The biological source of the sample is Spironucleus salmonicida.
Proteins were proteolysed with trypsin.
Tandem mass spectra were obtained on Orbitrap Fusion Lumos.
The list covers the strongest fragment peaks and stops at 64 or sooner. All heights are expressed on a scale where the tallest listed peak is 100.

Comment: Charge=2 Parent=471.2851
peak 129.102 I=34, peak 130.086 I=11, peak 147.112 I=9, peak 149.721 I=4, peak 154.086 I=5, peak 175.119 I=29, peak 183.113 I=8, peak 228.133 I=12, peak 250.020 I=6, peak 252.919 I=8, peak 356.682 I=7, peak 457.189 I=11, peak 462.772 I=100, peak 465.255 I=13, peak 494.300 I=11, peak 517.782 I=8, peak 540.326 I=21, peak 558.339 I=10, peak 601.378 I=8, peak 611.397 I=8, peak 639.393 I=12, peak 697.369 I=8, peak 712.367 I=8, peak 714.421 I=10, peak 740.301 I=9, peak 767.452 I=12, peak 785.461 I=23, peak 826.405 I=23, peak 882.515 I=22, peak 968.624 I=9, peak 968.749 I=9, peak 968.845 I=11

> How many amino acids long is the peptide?
Its length is 9 residues.

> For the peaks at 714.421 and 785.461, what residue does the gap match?
The two peaks differ by 71.040; this matches alanine (A), residue mass 71.037.

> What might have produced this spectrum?
RAGVVGVQR (99%)

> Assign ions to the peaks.
175.119 y1 | 228.133 int VQ | 462.772 prec-NH3++ | 540.326 b6 | 558.339 y5 | 611.397 a7 | 639.393 b7 | 714.421 y7 | 767.452 b8 | 785.461 y8

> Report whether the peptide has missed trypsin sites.
1 altogether: after R1.

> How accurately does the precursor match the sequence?
The calculated m/z is 471.2856, so the error is -1.1 ppm.